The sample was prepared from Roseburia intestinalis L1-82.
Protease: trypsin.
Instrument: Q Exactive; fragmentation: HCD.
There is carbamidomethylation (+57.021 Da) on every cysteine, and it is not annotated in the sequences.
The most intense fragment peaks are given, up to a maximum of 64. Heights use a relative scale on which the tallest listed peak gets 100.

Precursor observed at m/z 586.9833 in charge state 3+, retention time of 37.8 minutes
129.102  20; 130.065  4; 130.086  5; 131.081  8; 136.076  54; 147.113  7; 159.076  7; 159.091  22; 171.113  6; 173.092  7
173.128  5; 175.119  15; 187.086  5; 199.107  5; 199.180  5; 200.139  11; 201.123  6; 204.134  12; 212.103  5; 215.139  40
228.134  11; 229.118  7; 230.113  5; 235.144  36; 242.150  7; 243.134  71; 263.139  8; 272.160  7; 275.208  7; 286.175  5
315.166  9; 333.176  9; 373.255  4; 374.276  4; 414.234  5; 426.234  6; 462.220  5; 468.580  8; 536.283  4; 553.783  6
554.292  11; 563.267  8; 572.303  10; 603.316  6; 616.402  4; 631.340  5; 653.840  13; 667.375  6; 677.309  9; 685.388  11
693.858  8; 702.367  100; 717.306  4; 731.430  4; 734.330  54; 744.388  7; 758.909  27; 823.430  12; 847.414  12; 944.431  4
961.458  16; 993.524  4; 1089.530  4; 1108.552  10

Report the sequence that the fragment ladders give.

In neutral form, the 3+ precursor at m/z 586.9833 has a mass of 1757.928 Da.

The y series is read from the C-terminus and starts from water plus a proton (19.018):
y1 147.113: +128.095 = K
y2 204.134: +57.021 = G
y3 333.176: +129.042 = E
y4 462.220: +129.044 = E
y5 563.267: +101.047 = T
y6 677.309: +114.042 = N
y7 734.330: +57.021 = G
y8 847.414: +113.084 = L/I
y9 961.458: +114.044 = N
From the final y ion to the whole peptide (MH+): 797.48 = a stretch that the mass alone does not identify

Beginning at a proton (1.007), read the b ions from the N-terminus:
b2 159.076: +158.069 = a gap that fits A + S, or G + T (order open)
b3 272.160: +113.084 = L/I
b? 572.303: +300.143 = a stretch that the mass alone does not identify
b? 685.388: +113.085 = L/I

Between the cleavages of b 685.388 and y 961.458, by the precursor mass: 113.10 = L/I

Result: {158.069}L{300.143}LLNLGNTEEGK, incomplete where a mass is shown. Mass does not tell L from I, so L stands for either.

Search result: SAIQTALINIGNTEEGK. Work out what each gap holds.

158.069: SA, 158.069 by calculation
300.143: QTA, 300.143 by calculation
Calculated mass 1757.916 Da; observed 1757.928 Da.

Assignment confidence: secure, 99%
Fragment annotation:
mz,ion
129.102,y1-18
130.086,y1-17
131.081,a2
147.113,y1
159.076,b2
204.134,y2
272.160,b3
286.175,int(TAL)
315.166,y3-18
333.176,y3
414.234,int(AIQT)
462.220,y4
554.292,b6-18
563.267,y5
572.303,b6
667.375,b7-18
677.309,y6
685.388,b7
717.306,y7-17
734.330,y7
744.388,y14^2
847.414,y8
944.431,y9-17
961.458,y9
Another precursor seems to contribute: YVEAWDDFDLEVKK, charge 3, m/z 586.29; its peaks: b2 263.139, y2 275.208, y3 374.276, y5 616.402, y6 731.430, y8 993.524, y9 1108.552